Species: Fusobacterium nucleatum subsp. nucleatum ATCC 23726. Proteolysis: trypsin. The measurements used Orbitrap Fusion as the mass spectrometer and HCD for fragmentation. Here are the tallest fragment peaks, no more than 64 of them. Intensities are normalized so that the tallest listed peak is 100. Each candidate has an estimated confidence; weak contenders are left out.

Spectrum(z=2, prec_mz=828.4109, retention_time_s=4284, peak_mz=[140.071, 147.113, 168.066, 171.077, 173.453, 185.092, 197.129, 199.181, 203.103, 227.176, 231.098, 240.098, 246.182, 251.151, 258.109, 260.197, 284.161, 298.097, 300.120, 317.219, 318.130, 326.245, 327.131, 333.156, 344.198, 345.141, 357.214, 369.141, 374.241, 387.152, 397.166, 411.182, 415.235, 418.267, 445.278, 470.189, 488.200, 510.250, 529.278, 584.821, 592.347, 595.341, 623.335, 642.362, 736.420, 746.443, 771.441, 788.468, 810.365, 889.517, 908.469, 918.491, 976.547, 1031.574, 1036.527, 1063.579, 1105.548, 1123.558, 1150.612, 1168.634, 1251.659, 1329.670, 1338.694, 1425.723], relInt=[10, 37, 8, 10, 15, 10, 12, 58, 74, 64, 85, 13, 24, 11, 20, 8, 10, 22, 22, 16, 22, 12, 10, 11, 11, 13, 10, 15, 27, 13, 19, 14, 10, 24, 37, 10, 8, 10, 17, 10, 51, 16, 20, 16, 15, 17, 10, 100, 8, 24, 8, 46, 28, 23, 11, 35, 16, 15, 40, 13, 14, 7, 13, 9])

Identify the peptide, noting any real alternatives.
TESSTSSSTPVFANLK
Match probability: 99%

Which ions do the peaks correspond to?
147.113 y1
260.197 y2
374.241 y3
445.278 y4
592.347 y5
788.468 y7
889.517 y8
976.547 y9
1063.579 y10
1150.612 y11
1251.659 y12
1338.694 y13
1425.723 y14
231.098 b2
318.130 b3
357.214 y3-NH3
771.441 y7-NH3
300.120 b3-H2O
387.152 b4-H2O
488.200 b5-H2O
203.103 a2
197.129 int PV
333.156 int FAN
344.198 int PVF
415.235 int PVFA
529.278 int PVFAN
642.362 int PVFANL

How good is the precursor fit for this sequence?
The calculated value is m/z 828.4098, and the resulting error is +1.4 ppm.